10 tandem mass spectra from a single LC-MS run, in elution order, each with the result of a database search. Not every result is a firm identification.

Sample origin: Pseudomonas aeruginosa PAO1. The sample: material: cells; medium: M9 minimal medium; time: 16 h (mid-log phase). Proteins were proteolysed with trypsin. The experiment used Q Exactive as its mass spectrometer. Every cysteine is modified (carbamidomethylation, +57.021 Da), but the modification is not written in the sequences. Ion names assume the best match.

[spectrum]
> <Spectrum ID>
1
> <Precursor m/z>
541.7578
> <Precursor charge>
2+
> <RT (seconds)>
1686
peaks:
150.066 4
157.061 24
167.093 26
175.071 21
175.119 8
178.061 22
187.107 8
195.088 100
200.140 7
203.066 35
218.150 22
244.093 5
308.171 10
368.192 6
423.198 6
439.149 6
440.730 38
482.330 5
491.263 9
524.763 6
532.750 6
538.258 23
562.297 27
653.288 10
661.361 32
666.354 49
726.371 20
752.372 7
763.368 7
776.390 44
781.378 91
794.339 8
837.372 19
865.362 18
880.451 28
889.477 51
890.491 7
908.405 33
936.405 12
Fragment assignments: 781.378 (y8); 440.730 (y9²⁺); 203.066 (b2); 908.405 (a10); 880.451 (y9); 218.150 (y2); 175.071 (a2); 837.372 (a9); 865.362 (b9); 936.405 (b10); 794.339 (b8); 200.140 (y2-H2O); 763.368 (y8-H2O); 532.750 (prec-H2O²⁺); 439.149 (b4)
Proposed peptide: SDVDAQVGAAK with a sodium ion in place of a proton (+21.982 Da) (unlocalised) - 0.90
Species: Pseudomonas aeruginosa

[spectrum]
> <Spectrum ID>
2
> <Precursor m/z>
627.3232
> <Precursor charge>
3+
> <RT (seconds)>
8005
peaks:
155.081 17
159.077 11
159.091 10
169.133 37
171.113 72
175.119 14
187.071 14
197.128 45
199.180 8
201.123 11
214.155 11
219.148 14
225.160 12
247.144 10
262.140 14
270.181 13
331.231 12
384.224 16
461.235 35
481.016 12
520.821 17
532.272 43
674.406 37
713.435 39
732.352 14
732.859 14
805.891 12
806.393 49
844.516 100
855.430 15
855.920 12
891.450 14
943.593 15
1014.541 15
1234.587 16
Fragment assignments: 171.113 (b2); 532.272 (y6); 461.235 (y5); 855.430 (y18²⁺); 732.859 (y16²⁺ iso1); 262.140 (y2); 732.352 (y16²⁺); 270.181 (b3); 805.891 (y17²⁺)
Proposed peptide: VAVFTQGPAAEAALAAGADK and a sodium ion in place of a proton (+21.982 Da), position not fixed by the fragments - 0.40

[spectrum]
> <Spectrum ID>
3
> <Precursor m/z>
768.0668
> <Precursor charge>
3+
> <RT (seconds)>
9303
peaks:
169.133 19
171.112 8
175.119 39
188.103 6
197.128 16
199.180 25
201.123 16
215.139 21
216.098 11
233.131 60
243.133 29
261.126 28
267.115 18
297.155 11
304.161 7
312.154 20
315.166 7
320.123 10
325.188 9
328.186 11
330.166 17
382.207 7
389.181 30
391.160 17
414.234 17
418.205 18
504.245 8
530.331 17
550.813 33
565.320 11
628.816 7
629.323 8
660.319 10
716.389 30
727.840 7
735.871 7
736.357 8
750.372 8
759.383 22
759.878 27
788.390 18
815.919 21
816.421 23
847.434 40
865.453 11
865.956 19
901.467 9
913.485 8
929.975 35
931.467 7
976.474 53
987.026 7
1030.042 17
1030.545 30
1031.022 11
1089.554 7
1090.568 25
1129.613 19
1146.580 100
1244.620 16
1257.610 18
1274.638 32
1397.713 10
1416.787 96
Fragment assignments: 175.119 (y1); 929.975 (y16²⁺); 550.813 (y9²⁺); 1030.545 (y18²⁺ iso1); 243.133 (b2); 759.878 (y13²⁺ iso1); 816.421 (y14²⁺ iso1); 759.383 (y13²⁺); 215.139 (a2); 815.919 (y14²⁺); 312.154 (b3-H2O); 865.956 (y15²⁺ iso1); 330.166 (b3); 1030.042 (y18²⁺); 865.453 (y15²⁺); 750.372 (y13-H2O²⁺)
Proposed peptide: LESIEVLACADYPRPELAVR via the M+1 peak - 0.90
PTMs: only the fixed ones; Species: Pseudomonas aeruginosa; Stretches of unproven order: L1-E2, A8-D11, Y12-V19

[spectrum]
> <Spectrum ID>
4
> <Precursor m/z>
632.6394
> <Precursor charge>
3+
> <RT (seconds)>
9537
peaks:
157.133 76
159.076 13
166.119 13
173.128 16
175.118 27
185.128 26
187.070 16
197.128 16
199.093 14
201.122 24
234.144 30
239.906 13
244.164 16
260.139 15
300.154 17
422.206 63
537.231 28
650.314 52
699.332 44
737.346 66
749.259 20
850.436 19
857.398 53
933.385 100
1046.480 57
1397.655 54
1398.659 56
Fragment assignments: 933.385 (b9); 157.133 (a2); 737.346 (y7); 422.206 (y4); 1046.480 (b10); 1398.659 (y13 iso1); 1397.655 (y13); 650.314 (y6); 699.332 (y13²⁺); 234.144 (y2); 537.231 (y5); 185.128 (b2); 201.122 (LS internal); 850.436 (y8); 300.154 (b3); 173.128 (LS-CO internal); 187.070 (AD internal); 159.076 (AD-CO internal)
Proposed peptide: LADAQPAEDLLSLDGMSK with a sodium ion in place of a proton (+21.982 Da); the site is not settled - 0.90
Species: Pseudomonas aeruginosa

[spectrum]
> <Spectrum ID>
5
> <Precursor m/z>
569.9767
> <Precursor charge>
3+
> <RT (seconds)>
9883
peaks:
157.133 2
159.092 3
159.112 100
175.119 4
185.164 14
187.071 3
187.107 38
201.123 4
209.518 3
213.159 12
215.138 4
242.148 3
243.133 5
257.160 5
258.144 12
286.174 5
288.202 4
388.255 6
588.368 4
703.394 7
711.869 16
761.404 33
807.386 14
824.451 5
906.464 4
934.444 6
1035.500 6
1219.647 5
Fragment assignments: 159.112 (a2); 187.107 (b2); 761.404 (y13²⁺); 711.869 (y12²⁺); 185.164 (VL-CO internal); 807.386 (b7); 213.159 (VL internal); 258.144 (y2-NH3); 703.394 (y6); 388.255 (y3); 257.160 (y2-H2O); 286.174 (b3); 906.464 (b8); 588.368 (y5); 201.123 (TV internal); 242.148 (LQ internal)
Proposed peptide: SVVLEEQVVDTVLQK plus a sodium ion in place of a proton (+21.982 Da), site not determined - 0.90
Species: Pseudomonas aeruginosa

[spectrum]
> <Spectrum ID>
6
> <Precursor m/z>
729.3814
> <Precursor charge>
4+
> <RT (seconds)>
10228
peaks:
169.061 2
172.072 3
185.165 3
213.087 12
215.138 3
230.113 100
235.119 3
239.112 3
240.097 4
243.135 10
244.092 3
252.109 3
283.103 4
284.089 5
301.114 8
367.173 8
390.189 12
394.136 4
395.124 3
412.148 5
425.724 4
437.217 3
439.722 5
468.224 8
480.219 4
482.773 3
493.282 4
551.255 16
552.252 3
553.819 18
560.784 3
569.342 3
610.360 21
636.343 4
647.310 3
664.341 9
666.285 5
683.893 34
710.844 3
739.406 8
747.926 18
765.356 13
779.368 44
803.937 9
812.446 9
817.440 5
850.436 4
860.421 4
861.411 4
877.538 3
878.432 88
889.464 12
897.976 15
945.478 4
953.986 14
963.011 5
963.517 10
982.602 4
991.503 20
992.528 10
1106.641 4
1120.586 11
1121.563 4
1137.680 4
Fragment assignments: no assignments
Proposed peptide: unassigned

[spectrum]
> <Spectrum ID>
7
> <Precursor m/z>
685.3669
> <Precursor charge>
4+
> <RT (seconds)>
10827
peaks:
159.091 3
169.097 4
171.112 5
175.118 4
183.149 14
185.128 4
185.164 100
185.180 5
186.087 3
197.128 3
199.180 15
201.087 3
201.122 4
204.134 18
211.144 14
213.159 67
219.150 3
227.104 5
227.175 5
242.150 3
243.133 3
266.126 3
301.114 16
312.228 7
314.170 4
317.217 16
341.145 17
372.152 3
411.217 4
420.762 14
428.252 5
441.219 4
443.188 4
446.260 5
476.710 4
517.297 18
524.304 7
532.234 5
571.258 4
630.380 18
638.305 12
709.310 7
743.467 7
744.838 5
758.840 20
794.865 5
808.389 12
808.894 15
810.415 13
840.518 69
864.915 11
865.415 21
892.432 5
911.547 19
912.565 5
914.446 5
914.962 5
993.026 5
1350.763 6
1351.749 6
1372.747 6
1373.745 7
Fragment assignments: 185.164 (a2); 840.518 (y8); 213.159 (b2); 865.415 (b16²⁺ iso1); 911.547 (y9); 517.297 (y5); 204.134 (y2); 630.380 (y6); 317.217 (y3); 301.114 (ADN internal); 199.180 (LI-CO internal); 183.149 (LP-CO internal); 420.762 (y8²⁺); 211.144 (LP internal); 864.915 (b16²⁺); 743.467 (y7); 312.228 (b3); 524.304 (PLIAE internal); 1373.745 (y13 iso1); 1372.747 (y13); 914.446 (b17²⁺); 171.112 (VA internal); 227.175 (LI internal); 446.260 (y4); 993.026 (y18²⁺); 428.252 (y4-H2O); 314.170 (IAE internal); 169.097 (AP internal); 185.128 (IA internal); 372.152 (ADNA internal); 243.133 (EL internal); 242.150 (QL internal); 266.126 (HQ internal); 186.087 (NA internal); 201.087 (AE internal)
Proposed peptide: VLVADNAAYAHQLPENVAPLIAELGK with a sodium ion in place of a proton (+21.982 Da); the site is not settled - 0.90
Species: Pseudomonas aeruginosa

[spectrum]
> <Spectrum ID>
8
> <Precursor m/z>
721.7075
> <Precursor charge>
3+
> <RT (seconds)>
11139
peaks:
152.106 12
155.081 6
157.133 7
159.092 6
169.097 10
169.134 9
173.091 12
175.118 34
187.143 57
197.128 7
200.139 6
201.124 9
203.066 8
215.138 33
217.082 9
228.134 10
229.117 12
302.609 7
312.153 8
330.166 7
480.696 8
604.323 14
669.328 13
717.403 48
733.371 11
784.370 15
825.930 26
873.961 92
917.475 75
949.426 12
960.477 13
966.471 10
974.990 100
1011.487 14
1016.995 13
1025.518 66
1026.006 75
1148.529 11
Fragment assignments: 974.990 (y18²⁺); 873.961 (y16²⁺); 917.475 (y17²⁺); 1025.518 (y19²⁺); 187.143 (a2); 717.403 (y6); 175.118 (y1); 215.138 (b2); 604.323 (y5); 1016.995 (y19-NH3²⁺); 229.117 (DL internal); 733.371 (y13²⁺); 966.471 (y18-NH3²⁺); 169.097 (PA internal); 201.124 (DL-CO internal); 217.082 (TD internal); 312.153 (b3-H2O); 203.066 (DS internal); 330.166 (b3); 197.128 (b2-H2O)
Proposed peptide: LTDSPAILAIGEQDLGLQMR with a sodium ion in place of a proton (+21.982 Da); the site is not settled - 0.40

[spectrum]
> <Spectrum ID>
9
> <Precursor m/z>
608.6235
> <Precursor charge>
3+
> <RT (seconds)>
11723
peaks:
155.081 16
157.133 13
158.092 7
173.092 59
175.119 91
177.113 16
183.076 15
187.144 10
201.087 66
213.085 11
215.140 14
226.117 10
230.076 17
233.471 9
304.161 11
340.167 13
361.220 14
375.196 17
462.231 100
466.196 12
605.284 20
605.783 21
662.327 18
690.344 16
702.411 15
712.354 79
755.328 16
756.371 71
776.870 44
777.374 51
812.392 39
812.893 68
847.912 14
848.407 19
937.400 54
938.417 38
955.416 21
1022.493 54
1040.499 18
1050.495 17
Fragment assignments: no assignments
Proposed peptide: unidentified

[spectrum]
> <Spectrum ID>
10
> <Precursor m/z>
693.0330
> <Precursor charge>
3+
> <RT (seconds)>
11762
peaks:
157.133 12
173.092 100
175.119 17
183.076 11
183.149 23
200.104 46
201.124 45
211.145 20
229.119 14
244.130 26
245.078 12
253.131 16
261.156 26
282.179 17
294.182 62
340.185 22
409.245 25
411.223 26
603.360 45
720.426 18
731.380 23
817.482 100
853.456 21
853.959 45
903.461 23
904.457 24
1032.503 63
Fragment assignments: 817.482 (y7); 173.092 (b2); 1032.503 (b10); 294.182 (y2); 200.104 (AQ internal); 201.124 (EV-CO internal); 411.223 (PLEA internal); 244.130 (b3); 409.245 (y7²⁺); 904.457 (b9 iso1); 903.461 (b9); 183.149 (PL-CO internal); 340.185 (EPL internal); 853.456 (y15²⁺); 211.145 (PL internal); 720.426 (y6); 282.179 (PLA internal); 229.119 (EV internal)
Proposed peptide: TAAQPLALDEVEPLEAIFK + a sodium ion in place of a proton (+21.982 Da) (site open) - 0.40